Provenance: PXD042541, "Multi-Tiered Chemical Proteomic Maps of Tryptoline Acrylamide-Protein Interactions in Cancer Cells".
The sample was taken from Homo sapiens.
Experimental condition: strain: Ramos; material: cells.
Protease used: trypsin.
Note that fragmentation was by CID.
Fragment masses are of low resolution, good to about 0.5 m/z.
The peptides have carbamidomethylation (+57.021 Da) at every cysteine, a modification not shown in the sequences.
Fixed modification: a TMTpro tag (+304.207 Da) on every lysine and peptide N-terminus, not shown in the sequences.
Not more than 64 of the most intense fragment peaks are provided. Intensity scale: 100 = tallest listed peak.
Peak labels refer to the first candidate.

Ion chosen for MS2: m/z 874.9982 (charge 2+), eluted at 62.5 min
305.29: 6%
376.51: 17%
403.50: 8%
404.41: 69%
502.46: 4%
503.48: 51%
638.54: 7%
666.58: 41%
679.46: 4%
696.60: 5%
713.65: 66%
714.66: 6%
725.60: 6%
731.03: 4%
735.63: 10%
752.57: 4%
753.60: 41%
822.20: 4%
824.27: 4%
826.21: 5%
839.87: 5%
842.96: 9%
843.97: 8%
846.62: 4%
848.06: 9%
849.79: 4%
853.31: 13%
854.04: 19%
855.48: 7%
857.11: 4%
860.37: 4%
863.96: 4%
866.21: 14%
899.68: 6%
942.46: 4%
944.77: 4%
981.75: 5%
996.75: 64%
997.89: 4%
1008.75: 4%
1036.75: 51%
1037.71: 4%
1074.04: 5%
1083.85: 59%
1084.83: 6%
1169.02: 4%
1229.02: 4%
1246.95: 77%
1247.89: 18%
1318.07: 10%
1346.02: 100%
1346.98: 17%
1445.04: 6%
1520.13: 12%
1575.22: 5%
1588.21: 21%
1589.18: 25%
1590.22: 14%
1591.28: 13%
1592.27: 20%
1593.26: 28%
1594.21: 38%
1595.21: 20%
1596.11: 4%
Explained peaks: 376.51 = a(1)+ | 404.41 = b(1)+ | 503.48 = y(5)+ | 638.54 = a(3)+ | 666.58 = b(3)+ | 696.60 = y(7)-NH3+ | 713.65 = y(7)+ | 714.66 = y(7)+ isotope | 725.60 = a(4)+ | 735.63 = b(4)-H2O+ | 753.60 = b(4)+ | 866.21 = parent-H2O++ | 899.68 = y(9)+ | 996.75 = y(10)+ | 997.89 = y(10)+ isotope | 1008.75 = a(7)+ | 1036.75 = b(7)+ | 1037.71 = b(7)+ isotope | 1083.85 = y(11)+ | 1084.83 = y(11)+ isotope | 1229.02 = b(9)-H2O+ | 1246.95 = y(12)+ or b(9)+ | 1318.07 = b(10)+ | 1346.02 = y(13)+ | 1346.98 = y(13)+ isotope
Match: VVYSPGEPLAGTVR, 99%
Modified residues: only the fixed ones | Elemental formula: C73[13C]7H130N18[15N]2O23 | Calculated monoisotopic mass: 1747.9793 Da | Precursor mass error: +1.4 ppm | Bond coverage: 7 of 13 | Source protein: Arrestin domain-containing protein 1 (ARRDC1, Q8N5I2) | Location: 16-29 | Taxon: Homo sapiens | Observed mass: 1747.982 Da